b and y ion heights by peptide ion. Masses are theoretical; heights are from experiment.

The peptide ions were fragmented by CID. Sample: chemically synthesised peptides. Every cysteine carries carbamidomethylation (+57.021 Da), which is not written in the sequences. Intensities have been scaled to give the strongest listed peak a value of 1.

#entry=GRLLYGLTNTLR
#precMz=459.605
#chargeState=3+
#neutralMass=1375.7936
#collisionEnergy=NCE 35
ProductMz	Relative	Ion
175.119	0.06	y1
252.150	0.03	y4++
288.203	0.31	y2
302.674	0.50	y5++
330.695	0.06	b6++
359.216	0.09	y6++
387.237	1.00	b7++
387.727	0.44	y7++
389.251	0.25	y3
437.761	1.00	b8++
440.298	0.09	b4
469.259	0.06	y8++
494.782	0.16	b9++
503.294	0.62	y4
545.306	0.16	b10++
601.848	0.09	b11++
603.361	0.25	b5
604.341	0.78	y5
660.383	0.44	b6
773.467	0.31	b7
774.447	0.16	y7
874.515	0.03	b8
END

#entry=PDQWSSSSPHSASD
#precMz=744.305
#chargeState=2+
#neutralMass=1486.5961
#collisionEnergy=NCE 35
ProductMz	Relative	Ion
213.087	0.02	b2
221.077	0.03	y2
341.146	0.44	b3
379.146	0.03	y4
481.197	0.08	y10++
516.205	0.23	y5
527.225	0.36	b4
555.236	0.17	b10++
574.236	0.04	y11++
598.752	0.32	b11++
613.258	0.94	y6
614.257	0.42	b5
634.271	0.32	b12++
638.265	0.20	y12++
677.787	0.62	b13++
695.779	0.07	y13++
700.290	0.63	y7
701.289	0.27	b6
787.322	0.30	y8
788.321	0.17	b7
874.354	0.58	y9
875.353	0.36	b8
961.386	1.00	y10
972.406	0.08	b9
1109.465	0.16	b10
1147.465	0.39	y11
1196.497	0.04	b11
1267.534	0.03	b12
1275.524	0.07	y12
1390.551	0.06	y13
END

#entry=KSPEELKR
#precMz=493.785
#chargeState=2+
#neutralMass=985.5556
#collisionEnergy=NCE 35
ProductMz	Relative	Ion
175.119	0.15	y1
216.134	0.11	b2
303.214	0.02	y2
337.695	0.06	y5++
342.682	0.04	b6++
386.222	0.54	y6++
406.729	0.04	b7++
416.298	0.20	y3
429.738	1.00	y7++
442.230	0.07	b4
545.341	0.06	y4
571.272	0.04	b5
674.383	0.07	y5
684.356	0.04	b6
771.436	0.83	y6
812.451	0.19	b7
858.468	0.52	y7
END

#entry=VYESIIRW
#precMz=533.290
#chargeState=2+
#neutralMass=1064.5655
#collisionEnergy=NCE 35
ProductMz	Relative	Ion
205.097	0.44	y1
263.139	0.43	b2
294.187	0.02	y4++
361.198	0.32	y2
392.182	0.22	b3
402.224	0.02	y6++
431.245	0.26	b7++
474.282	0.88	y3
479.214	0.11	b4
483.756	0.09	y7++
587.366	0.13	y4
592.298	0.32	b5
674.398	0.52	y5
705.382	0.13	b6
803.441	1.00	y6
861.483	0.91	b7
966.504	0.05	y7
END

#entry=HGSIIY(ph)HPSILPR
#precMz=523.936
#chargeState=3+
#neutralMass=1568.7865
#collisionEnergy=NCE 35
ProductMz	Relative	Ion
175.119	0.03	y1
195.088	0.06	b2
272.172	0.04	y2
282.120	0.02	b3
341.716	0.25	y6++
376.162	0.04	b6++
385.256	0.07	y3
395.204	0.06	b4
410.245	0.11	y7++
444.692	0.21	b7++
493.218	0.11	b8++
498.340	1.00	y4
508.288	0.13	b5
531.760	0.02	y8++
536.734	0.19	b9++
585.372	0.08	y5
588.302	0.08	y9++
593.276	0.04	b10++
644.844	0.08	y10++
649.818	0.04	b11++
682.425	0.25	y6
688.360	0.14	y11++
698.345	0.04	b12++
716.871	0.20	y12++
751.317	0.06	b6
819.484	0.06	y7
888.376	0.08	b7
1062.513	0.02	y8
END

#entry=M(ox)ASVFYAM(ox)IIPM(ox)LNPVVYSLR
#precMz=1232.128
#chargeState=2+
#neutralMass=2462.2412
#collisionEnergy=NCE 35
ProductMz	Relative	Ion
538.298	0.04	y4
637.367	0.02	y5
715.312	0.01	b6
786.349	0.01	b7
833.488	0.13	y7
933.384	0.02	b8
947.531	0.08	y8
1030.041	0.01	y17++
1046.469	0.11	b9
1060.615	0.04	y9
1158.610	0.02	y20++
1159.553	0.32	b10
1207.650	0.02	y10
1304.703	1.00	y11
1403.641	0.01	b12
1417.787	0.23	y12
1516.725	0.04	b13
1530.871	0.07	y13
1630.768	0.06	b14
1677.907	0.05	y14
1748.944	0.03	y15
1826.889	0.02	b16
1912.007	0.03	y16
1925.957	0.04	b17
END

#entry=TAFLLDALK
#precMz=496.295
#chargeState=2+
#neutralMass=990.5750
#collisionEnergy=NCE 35
ProductMz	Relative	Ion
173.092	0.22	b2
260.197	0.01	y2
320.160	0.18	b3
331.234	0.03	y3
410.252	0.36	y7++
433.245	0.11	b4
446.261	0.13	y4
546.329	0.05	b5
559.345	0.33	y5
661.356	0.02	b6
672.429	0.30	y6
732.393	0.01	b7
819.497	1.00	y7
845.477	0.04	b8
890.535	0.01	y8
END

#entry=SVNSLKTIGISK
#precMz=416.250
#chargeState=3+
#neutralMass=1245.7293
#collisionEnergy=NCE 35
ProductMz	Relative	Ion
187.108	0.08	b2
388.183	0.02	b4
404.250	0.10	y4
473.800	0.03	y9++
501.267	0.02	b5
530.822	1.00	y10++
580.356	0.02	y11++
618.382	0.02	y6
730.409	0.01	b7
END

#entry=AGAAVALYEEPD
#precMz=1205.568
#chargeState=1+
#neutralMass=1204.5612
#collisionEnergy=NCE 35
ProductMz	Relative	Ion
441.246	0.02	b6
554.330	0.07	b7
652.246	0.01	y5
717.393	0.09	b8
765.330	0.02	y6
846.436	0.16	b9
935.436	0.01	y8
975.478	1.00	b10
1072.531	0.13	b11
1134.531	0.02	y11
END

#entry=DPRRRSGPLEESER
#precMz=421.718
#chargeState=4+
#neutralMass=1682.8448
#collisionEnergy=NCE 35
ProductMz	Relative	Ion
345.865	0.08	b9+++
384.715	0.08	b6++
388.879	1.00	b10+++
391.194	0.12	y3
431.893	0.12	b11+++
518.294	0.08	b9++
520.236	0.16	y4
525.289	0.04	b4
582.815	0.08	b10++
END

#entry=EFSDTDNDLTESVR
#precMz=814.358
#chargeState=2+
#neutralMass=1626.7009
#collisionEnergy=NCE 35
ProductMz	Relative	Ion
274.187	0.06	y2
277.118	0.02	b2
361.219	0.78	y3
479.177	0.04	b4
490.262	0.53	y4
524.749	0.04	y9++
575.273	0.04	y10++
580.225	0.06	b5
591.310	1.00	y5
632.786	0.08	y11++
676.302	0.43	y12++
695.252	0.10	b6
704.394	0.39	y6
749.836	0.08	y13++
819.421	0.10	y7
924.322	0.10	b8
933.464	0.39	y8
1037.406	0.16	b9
1048.491	0.49	y9
1138.453	0.14	b10
1149.538	0.51	y10
1264.565	0.18	y11
1267.496	0.18	b11
1351.597	0.31	y12
1354.528	0.04	b12
1453.597	0.06	b13
END

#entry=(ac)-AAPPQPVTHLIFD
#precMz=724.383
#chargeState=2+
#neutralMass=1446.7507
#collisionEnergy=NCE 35
ProductMz	Relative	Ion
281.113	0.34	y2
282.145	0.04	b3
394.197	0.02	y3
471.258	0.03	y8++
507.281	0.03	y4
527.788	0.09	b10++
584.330	0.73	b11++
604.309	0.01	b6
632.340	1.00	y11++
644.340	0.03	y5
657.864	0.85	b12++
667.859	0.34	y12++
703.377	0.41	b7
745.388	0.01	y6
804.425	0.04	b8
941.509	0.05	y8
1054.568	0.12	b10
1166.620	0.02	y10
1167.652	0.96	b11
END